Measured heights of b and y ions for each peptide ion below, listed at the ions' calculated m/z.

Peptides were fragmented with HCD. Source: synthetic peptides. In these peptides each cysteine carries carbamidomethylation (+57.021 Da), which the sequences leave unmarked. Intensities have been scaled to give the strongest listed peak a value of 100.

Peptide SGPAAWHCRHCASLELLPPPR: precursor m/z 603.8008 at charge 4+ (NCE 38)
145.061 2 b2
175.119 22 y1
233.642 24 y4²⁺
242.114 4 b3
272.172 10 y2
313.151 3 b4
369.224 31 y3
384.188 5 b5
466.277 100 y4
570.267 2 b6
579.361 5 y5
580.762 2 b10²⁺
660.777 7 b11²⁺
692.445 2 y6
696.296 10 b12²⁺
707.326 3 b7
714.344 2 b19³⁺
739.812 13 b13²⁺
796.354 11 b14²⁺
860.875 38 b15²⁺
867.357 2 b8
917.417 6 b16²⁺
1023.458 2 b9

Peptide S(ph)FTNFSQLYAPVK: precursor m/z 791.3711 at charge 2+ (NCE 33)
147.113 26 y1
246.181 8 y2
315.074 9 b2
343.234 100 y3
414.271 56 y4
577.334 26 y5
677.233 5 b5
690.419 22 y6
818.477 13 y7
905.509 58 y8
1052.578 32 y9
1166.620 21 y10
1267.668 7 y11

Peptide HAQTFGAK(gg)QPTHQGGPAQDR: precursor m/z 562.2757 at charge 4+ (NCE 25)
175.119 6 y1
209.103 7 b2
293.651 6 y5²⁺
322.162 4 y6²⁺
337.162 4 b3
414.702 8 y8²⁺
418.204 5 y3
438.210 24 b4
473.569 4 b12³⁺
478.241 21 b8²⁺
483.231 12 y9²⁺
511.922 29 y13³⁺
516.255 15 b13³⁺
533.755 41 y10²⁺
535.262 5 b14³⁺
535.601 15 y14³⁺
542.270 20 b9²⁺
554.269 17 b15³⁺
554.608 32 y15³⁺
582.281 100 y11²⁺
585.278 19 b5
586.294 13 y5
603.631 6 y16³⁺
637.314 19 y17³⁺
641.320 6 b11²⁺
642.299 25 b6
643.316 12 y6
646.311 25 y12²⁺
691.328 5 b19³⁺
700.337 28 y7
703.679 5 y19³⁺
709.850 9 b12²⁺
713.337 32 b7
767.379 19 y13²⁺
802.898 11 y14²⁺
828.396 11 y8
831.409 44 y15²⁺
955.474 8 b8

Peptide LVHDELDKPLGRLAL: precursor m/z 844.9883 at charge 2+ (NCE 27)
350.219 15 b3
465.246 10 b4
529.346 5 y5
594.288 13 b5
670.383 3 y12²⁺
687.380 7 b12²⁺
707.372 10 b6
738.912 100 y13²⁺
739.482 28 y7
743.922 7 b13²⁺
779.441 23 b14²⁺
788.446 24 y14²⁺
822.399 26 b7
867.577 33 y8
950.494 13 b8
982.604 14 y9
1095.688 8 y10
1160.631 3 b10
1224.731 13 y11
1339.758 18 y12
1476.817 5 y13

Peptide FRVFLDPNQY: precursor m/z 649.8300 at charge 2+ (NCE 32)
182.081 6 y1
304.177 4 b2
310.140 4 y2
389.716 3 b6²⁺
403.245 2 b3
438.242 2 b7²⁺
495.264 3 b8²⁺
521.235 6 y4
550.314 8 b4
559.293 5 b9²⁺
636.262 1 y5
663.398 18 b5
778.425 100 b6
875.477 4 b7
989.520 19 b8
1117.579 4 b9